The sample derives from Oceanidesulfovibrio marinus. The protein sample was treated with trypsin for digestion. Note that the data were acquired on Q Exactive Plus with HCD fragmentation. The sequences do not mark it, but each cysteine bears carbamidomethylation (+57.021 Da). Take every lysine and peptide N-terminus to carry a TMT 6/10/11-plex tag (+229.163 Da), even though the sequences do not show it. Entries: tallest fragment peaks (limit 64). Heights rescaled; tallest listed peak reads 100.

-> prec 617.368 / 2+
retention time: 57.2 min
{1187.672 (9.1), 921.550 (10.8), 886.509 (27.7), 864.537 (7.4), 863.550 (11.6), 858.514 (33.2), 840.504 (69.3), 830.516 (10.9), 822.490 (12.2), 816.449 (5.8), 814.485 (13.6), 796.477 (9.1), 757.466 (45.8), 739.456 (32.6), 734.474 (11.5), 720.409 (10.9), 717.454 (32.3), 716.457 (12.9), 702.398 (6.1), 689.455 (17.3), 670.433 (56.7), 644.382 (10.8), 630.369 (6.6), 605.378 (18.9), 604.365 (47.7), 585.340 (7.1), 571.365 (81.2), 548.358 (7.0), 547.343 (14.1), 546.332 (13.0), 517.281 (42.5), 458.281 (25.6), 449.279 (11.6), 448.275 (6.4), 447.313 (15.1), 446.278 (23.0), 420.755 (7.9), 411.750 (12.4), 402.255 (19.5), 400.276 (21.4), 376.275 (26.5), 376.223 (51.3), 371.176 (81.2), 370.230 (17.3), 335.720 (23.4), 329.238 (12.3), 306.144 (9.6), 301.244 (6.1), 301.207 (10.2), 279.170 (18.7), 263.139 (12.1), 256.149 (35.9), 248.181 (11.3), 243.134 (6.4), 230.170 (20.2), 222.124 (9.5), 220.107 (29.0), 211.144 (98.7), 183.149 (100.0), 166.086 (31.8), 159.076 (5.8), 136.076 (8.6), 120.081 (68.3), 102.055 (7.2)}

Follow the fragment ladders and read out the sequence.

Taking the precursor at m/z 617.368 with its charge of 2+, we get a neutral mass of 1232.721 Da.

y series from the C-terminal end, starting value H2O + H+ (19.018):
y1 166.086: +147.068 = F
y2 279.170: +113.084 = L/I
y3 376.223: +97.053 = P
From the last y ion to the whole peptide (MH+): 857.51 = residues left unassigned

b series | from N-terminus | start H+ (1.007):
b1 329.238: +328.231 = V with the terminal +229.16
b2 458.281: +129.043 = E
b3 571.365: +113.084 = L/I
b4 670.433: +99.068 = V
b5 757.466: +87.033 = S
b6 858.514: +101.048 = T
The last b ion falls 357.20 short of MH+ minus water, which corresponds to residues left unassigned

Match = VELVSTPLF, mass (calc.) = 1232.722 Da. The masses do not tell L from I, so that choice is not read from the ladders.

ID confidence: 99%
Peak identities: imm(E) (102.055), imm(F) (120.081), y1 (166.086), cleaved tag (230.170), y2 (279.170), a1 (301.244), b1 (329.238), y3 (376.223), b2 (458.281), b3 (571.365), b4 (670.433), b5-H2O (739.456), b5 (757.466), a6 (830.516), b6-H2O (840.504), b6 (858.514)